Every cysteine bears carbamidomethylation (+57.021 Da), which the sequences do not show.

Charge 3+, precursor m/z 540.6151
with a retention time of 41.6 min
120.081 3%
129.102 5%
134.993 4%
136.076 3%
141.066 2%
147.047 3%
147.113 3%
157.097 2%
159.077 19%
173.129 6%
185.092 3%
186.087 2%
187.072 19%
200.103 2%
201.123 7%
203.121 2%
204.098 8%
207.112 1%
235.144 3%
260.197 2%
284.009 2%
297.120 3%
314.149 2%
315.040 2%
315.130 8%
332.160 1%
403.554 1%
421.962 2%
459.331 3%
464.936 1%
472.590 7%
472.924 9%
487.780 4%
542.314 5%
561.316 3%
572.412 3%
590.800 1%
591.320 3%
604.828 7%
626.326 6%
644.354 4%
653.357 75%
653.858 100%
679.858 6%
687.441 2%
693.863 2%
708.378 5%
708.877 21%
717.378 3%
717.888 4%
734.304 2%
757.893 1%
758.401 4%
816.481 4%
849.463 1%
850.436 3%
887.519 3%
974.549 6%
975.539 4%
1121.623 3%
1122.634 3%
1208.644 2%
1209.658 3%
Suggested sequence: DAQPSFSAEDIAKIK, almost certain, 99%
Chemical formula: C71H114N18O25; Calculated mass: 1618.8203 Da; Precursor mass error: +2.0 ppm
Fragment ions: immonium F (120.08), y1-H2O (129.10), y1 (147.11), int. PS-CO (157.10), a2 (159.08), int. PS (185.09), b2 (187.07), int. AQ (200.10), y2 (260.20), b3-H2O (297.12), int. PSF-H2O (314.15), b3 (315.13), int. PSF (332.16), y4 (459.33), y9++ (487.78), y10++ (561.32), y5 (572.41), y11++ (604.83), y12-H2O++ (644.35), y12++ (653.36), y12++ M+1 (653.86), y6 (687.44), y13-H2O++ (708.38), y13-NH3++ (708.88), y13++ (717.38), y7 (816.48), y8 (887.52), y9 (974.55), y10 (1121.62), y10 M+1 (1122.63), y11 (1208.64)

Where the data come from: The origin of the sample is Homo sapiens. Digestion enzyme: trypsin. Fragmentation by HCD.